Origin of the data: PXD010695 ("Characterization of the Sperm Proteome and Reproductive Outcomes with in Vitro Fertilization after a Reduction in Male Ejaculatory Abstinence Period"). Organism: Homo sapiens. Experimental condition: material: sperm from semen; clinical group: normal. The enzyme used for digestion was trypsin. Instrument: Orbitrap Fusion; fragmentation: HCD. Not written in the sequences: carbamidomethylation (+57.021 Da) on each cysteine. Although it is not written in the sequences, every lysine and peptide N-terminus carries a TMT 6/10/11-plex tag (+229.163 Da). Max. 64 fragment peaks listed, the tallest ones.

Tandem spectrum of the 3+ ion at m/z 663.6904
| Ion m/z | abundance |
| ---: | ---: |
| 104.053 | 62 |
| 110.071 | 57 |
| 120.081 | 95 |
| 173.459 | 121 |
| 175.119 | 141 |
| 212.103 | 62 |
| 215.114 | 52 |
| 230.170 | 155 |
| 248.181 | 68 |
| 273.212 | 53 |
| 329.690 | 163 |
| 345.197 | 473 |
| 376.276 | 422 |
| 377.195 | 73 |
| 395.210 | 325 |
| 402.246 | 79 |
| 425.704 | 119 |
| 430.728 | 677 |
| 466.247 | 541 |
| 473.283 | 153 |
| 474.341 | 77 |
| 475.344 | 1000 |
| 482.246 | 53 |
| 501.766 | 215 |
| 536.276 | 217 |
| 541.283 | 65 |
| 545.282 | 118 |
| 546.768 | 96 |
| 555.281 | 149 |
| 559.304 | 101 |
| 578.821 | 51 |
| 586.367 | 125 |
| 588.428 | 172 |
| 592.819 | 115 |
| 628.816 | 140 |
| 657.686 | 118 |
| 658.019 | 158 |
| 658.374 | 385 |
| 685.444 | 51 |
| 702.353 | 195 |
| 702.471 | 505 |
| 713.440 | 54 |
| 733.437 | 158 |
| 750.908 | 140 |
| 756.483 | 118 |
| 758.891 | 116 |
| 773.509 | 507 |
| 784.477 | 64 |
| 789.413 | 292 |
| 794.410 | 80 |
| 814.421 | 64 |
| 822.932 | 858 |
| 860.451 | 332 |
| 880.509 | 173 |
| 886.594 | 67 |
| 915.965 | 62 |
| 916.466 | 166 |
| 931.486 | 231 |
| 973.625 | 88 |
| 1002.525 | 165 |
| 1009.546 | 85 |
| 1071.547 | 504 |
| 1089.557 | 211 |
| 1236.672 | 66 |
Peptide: DHRDNLEFFLAGIGR
Probability correct: 99%
Modified residues: only the fixed ones; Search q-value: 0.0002; Source protein: Fatty acid synthase (FASN, P49327); Residues: 788-802; Precursor neutral mass: 1988.049 Da
Interpreted peaks:
- 110.07: imm(H)
- 120.08: imm(F)
- 175.12: y1
- 215.11: y2-NH3
- 230.17: tag ion
- 345.20: b1
- 377.20: b4 2+
- 402.25: y4
- 425.70: b5-NH3 2+
- 473.28: y5
- 546.77: b7-NH3 2+
- 555.28: b7 2+
- 586.37: y6
- 628.82: b8 2+
- 657.69: parent-H2O 3+
- 658.02: parent-NH3 3+
- 702.35: b9 2+
- 733.44: y7
- 758.89: b10 2+
- 794.41: b11 2+
- 880.51: y8
- 1009.55: y9
- 1236.67: y11